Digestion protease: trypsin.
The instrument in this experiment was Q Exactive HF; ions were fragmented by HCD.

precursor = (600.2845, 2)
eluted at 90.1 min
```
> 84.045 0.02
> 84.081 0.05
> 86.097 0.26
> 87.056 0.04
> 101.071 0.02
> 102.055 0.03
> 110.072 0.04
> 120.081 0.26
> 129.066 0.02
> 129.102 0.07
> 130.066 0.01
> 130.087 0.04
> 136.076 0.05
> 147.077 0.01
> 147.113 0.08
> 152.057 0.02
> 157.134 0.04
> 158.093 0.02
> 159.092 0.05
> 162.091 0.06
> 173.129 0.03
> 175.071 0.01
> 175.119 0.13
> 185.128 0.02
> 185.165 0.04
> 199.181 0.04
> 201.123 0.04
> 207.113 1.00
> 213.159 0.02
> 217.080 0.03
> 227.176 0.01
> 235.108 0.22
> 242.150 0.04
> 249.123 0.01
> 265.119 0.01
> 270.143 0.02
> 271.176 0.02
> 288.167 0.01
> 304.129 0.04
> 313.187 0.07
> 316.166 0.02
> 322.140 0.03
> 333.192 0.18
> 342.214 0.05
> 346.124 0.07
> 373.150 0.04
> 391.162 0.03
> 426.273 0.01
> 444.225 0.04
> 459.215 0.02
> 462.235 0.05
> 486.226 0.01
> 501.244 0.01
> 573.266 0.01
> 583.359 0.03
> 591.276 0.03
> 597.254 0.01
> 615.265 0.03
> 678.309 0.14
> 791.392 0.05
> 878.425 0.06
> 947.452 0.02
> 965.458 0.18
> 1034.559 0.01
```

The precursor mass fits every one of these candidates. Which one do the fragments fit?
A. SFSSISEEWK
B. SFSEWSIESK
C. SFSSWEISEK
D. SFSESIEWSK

Candidate A, SFSSISEEWK. The b and y ions that match come to 10 for A, 5 for B, 6 for C and 5 for D.

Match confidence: firm, 99%
Assigned peaks: imm. E-H2O at 84.045, imm. K-NH3 at 84.081, imm. L/I at 86.097, imm. E at 102.055, imm. F at 120.081, y1-H2O at 129.102, y1-NH3 at 130.087, internal-SS-CO at 147.077, y1 at 147.113, imm. W at 159.092, internal-SI-CO at 173.129, internal-SS at 175.071, internal-SI at 201.123, a2 at 207.113, internal-SE at 217.080, b2 at 235.108, b3-H2O at 304.129, y2-NH3 at 316.166, b3 at 322.140, y2 at 333.192, internal-SEE at 346.124, b4-H2O at 391.162, y3-H2O at 444.225, y3 at 462.235, y4-H2O at 573.266, y4 at 591.276, y5 at 678.309, y6 at 791.392, y7 at 878.425, y8-H2O at 947.452, y8 at 965.458